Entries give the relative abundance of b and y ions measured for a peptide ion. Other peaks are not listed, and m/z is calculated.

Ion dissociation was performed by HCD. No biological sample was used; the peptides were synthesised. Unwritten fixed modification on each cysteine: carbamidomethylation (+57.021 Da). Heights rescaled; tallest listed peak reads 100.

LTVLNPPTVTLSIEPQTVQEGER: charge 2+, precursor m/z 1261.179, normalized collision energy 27
314.207	4	b3
361.183	2	y3
427.292	4	b4
490.226	2	y4
541.334	5	b5
618.284	4	y5
638.387	2	b6
717.353	1	y6
935.556	2	b9
991.015	100	y18(2+)
1043.512	20	y9
1048.037	4	y19(2+)
1172.554	12	y10
1285.638	3	y11
1372.670	11	y12
1478.846	1	b14
1485.754	3	y13
1586.802	9	y14
1685.870	1	y15
1883.971	4	y17
1981.024	14	y18

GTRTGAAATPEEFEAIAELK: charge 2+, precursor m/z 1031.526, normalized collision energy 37
147.113	52	y1
260.197	64	y2
315.178	13	b3
389.239	16	y3
416.225	4	b4
460.277	37	y4
473.247	6	b5
507.254	7	b11(2+)
544.284	9	b6
571.775	23	b12(2+)
573.361	13	y5
615.321	9	b7
644.398	12	y6
645.310	18	b13(2+)
686.358	28	b8
709.831	20	b14(2+)
745.350	16	b15(2+)
773.440	4	y7
787.406	100	b9
1013.501	36	b11
1142.544	55	b12
1275.647	7	y11
1289.612	10	b13
1418.655	27	b14
1489.692	34	b15
1602.776	14	b16
1646.827	9	y16
1673.813	9	b17
1802.856	9	b18

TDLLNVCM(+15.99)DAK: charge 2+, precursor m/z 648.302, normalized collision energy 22
147.113	6	y1
217.082	19	b2
218.150	6	y2
330.166	75	b3
333.177	5	y3
427.181	3	y7(2+)
443.250	28	b4
480.212	7	y4
483.723	7	y8(2+)
540.265	44	y9(2+)
557.293	12	b5
597.778	2	y10(2+)
640.243	68	y5
656.361	17	b6
739.311	33	y6
816.392	2	b7
853.354	100	y7
963.427	1	b8
966.438	37	y8
1078.454	3	b9
1079.522	10	y9
1149.491	3	b10
1194.549	1	y10

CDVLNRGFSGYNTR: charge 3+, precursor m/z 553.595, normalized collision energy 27
175.119	2	y1
276.065	35	b2
276.167	1	y2
277.140	1	y4(2+)
305.651	1	y5(2+)
349.167	3	y6(2+)
375.133	20	b3
379.684	2	b6(2+)
390.210	5	y3
408.195	3	b7(2+)
422.701	1	y7(2+)
451.212	1	y8(2+)
481.729	2	b8(2+)
488.217	1	b4
525.245	2	b9(2+)
529.262	5	y9(2+)
586.284	47	y10(2+)
610.294	13	y5
642.826	100	y11(2+)
692.360	100	y12(2+)
697.326	20	y6
749.873	37	y13(2+)
815.383	2	b7
844.395	2	y7
901.416	3	y8
962.451	2	b8
1106.505	1	b10

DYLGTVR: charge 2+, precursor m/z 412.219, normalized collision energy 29
175.119	12	y1
273.174	1	y5(2+)
274.187	3	y2
279.098	28	b2
375.235	6	y3
392.182	1	b3
432.257	94	y4
545.341	100	y5
708.404	1	y6

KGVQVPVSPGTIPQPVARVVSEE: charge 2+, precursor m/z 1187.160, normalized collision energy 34
148.060	1	y1
186.124	2	b2
285.192	17	b3
364.135	1	y3
413.251	19	b4
512.319	100	b5
609.372	7	b6
708.440	14	b7
718.373	3	y6
789.410	4	y7
789.928	2	y15(2+)
795.472	18	b8
833.444	1	y16(2+)
892.525	1	b9
906.528	2	b18(2+)
931.505	3	y18(2+)
949.547	1	b10
956.062	2	b19(2+)
981.039	2	y19(2+)
985.531	10	y9
1005.597	3	b20(2+)
1050.594	2	b11
1113.590	2	y10
1123.113	2	y22(2+)
1163.678	6	b12
1210.643	29	y11
1323.727	3	y12
1388.790	1	b14
1578.849	8	y15
1665.881	2	y16
1862.002	1	y18

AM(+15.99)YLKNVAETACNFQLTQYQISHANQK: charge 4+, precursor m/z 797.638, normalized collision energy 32
147.113	30	y1
195.111	7	y3(2+)
219.080	54	b2
275.171	12	y2
382.143	33	b3
389.214	20	y3
418.720	10	b7(2+)
454.239	20	b8(2+)
460.251	31	y4
463.246	9	y8(2+)
495.227	15	b4
518.760	11	b9(2+)
544.778	8	y9(2+)
569.284	26	b10(2+)
569.293	26	y14(3+)
597.310	27	y5
623.322	13	b5
659.331	23	y11(2+)
684.330	86	y17(3+)
684.342	86	y6
715.873	26	y12(2+)
737.365	27	b6
779.902	24	y13(2+)
797.426	100	y7
836.433	42	b7
853.436	30	y14(2+)
879.403	13	b15(2+)
907.471	33	b8
910.458	35	y15(2+)
925.485	23	y8
990.473	48	y16(2+)
990.491	48	y25(3+)
1036.513	23	b9
1088.548	39	y9
1208.598	17	b11
1216.607	20	y10
1317.655	37	y11
1430.739	17	y12

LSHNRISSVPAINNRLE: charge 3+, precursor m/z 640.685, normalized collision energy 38
148.060	24	y1
201.123	8	b2
261.145	3	y2
304.667	15	b5(2+)
338.182	3	b3
361.209	6	b6(2+)
404.725	13	b7(2+)
417.246	4	y3
448.241	22	b8(2+)
452.225	2	b4
463.756	24	y8(2+)
497.775	7	b9(2+)
531.289	10	y4
608.326	8	b5
638.362	2	b12(2+)
645.331	45	y5
721.410	2	b6
758.416	45	y6
791.937	7	y14(2+)
808.442	3	b7
829.453	51	y7
830.456	17	b15(2+)
860.466	11	y15(2+)
895.474	22	b8
903.982	8	y16(2+)
926.505	100	y8
994.543	20	b9
1025.574	2	y9
1112.606	2	y10
1162.633	2	b11

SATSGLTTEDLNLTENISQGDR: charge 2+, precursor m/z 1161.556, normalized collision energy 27
175.119	21	y1
347.167	28	y3
404.178	11	b5
475.226	13	y4
517.262	18	b6
562.258	69	y5
618.309	13	b7
675.342	19	y6
719.357	10	b8
789.385	34	y7
918.428	45	y8
963.427	13	b10
1019.475	100	y9
1132.559	40	y10
1246.602	56	y11
1303.638	11	b13
1359.686	22	y12
1474.713	38	y13
1603.756	27	y14
1704.803	28	y15
1805.851	33	y16
1975.945	9	b19
1975.957	9	y18

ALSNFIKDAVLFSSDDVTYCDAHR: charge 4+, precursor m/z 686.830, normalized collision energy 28
175.119	9	y1
185.128	21	b2
272.160	3	b3
312.178	7	y2
383.215	8	y3
386.203	3	b4
411.172	5	y6(2+)
445.243	6	b8(2+)
461.695	6	y7(2+)
480.761	13	b9(2+)
498.242	8	y4
511.230	9	y8(2+)
524.884	11	y13(3+)
530.295	6	b10(2+)
533.272	10	b5
562.579	4	y14(3+)
568.743	8	y9(2+)
626.257	10	y10(2+)
646.356	10	b6
658.273	24	y5
669.773	38	y11(2+)
713.289	94	y12(2+)
786.823	100	y13(2+)
821.336	24	y6
843.365	58	y14(2+)
854.064	35	y22(3+)
889.478	12	b8
892.899	11	y15(2+)
922.384	48	y7
960.515	43	b9
1021.452	8	y8
1059.583	46	b10
1172.667	12	b11
1251.506	3	y10
1338.538	5	y11
1425.570	6	y12

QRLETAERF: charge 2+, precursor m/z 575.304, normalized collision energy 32
166.086	14	y1
285.167	19	b2
322.187	37	y2
492.765	100	b8(2+)
511.275	12	y8(2+)
522.267	12	y4
527.294	25	b4
623.315	46	y5
628.341	12	b5
699.378	31	b6
752.357	36	y6
828.421	59	b7
865.441	68	y7

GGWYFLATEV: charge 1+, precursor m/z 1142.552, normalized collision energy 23
464.193	10	b4
532.298	16	y5
611.261	38	b5
724.345	85	b6
795.382	100	b7
896.430	68	b8
1025.473	55	b9

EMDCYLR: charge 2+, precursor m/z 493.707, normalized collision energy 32
175.119	43	y1
261.090	2	b2
288.203	39	y2
306.152	5	y4(2+)
363.666	2	y5(2+)
429.186	2	y6(2+)
451.266	59	y3
611.297	54	y4
726.324	100	y5
857.364	8	y6

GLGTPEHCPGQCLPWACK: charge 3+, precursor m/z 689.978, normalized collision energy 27
147.113	14	y1
171.113	17	b2
228.134	6	b3
307.143	5	y2
329.182	13	b4
331.160	11	y5(2+)
378.181	6	y3
608.784	4	y10(2+)
661.313	64	y5
757.328	15	y12(2+)
774.397	5	y6
870.376	100	y14(2+)
934.427	13	y7
949.411	44	y16(2+)
949.420	44	b9
1134.500	5	b11
1216.560	21	y10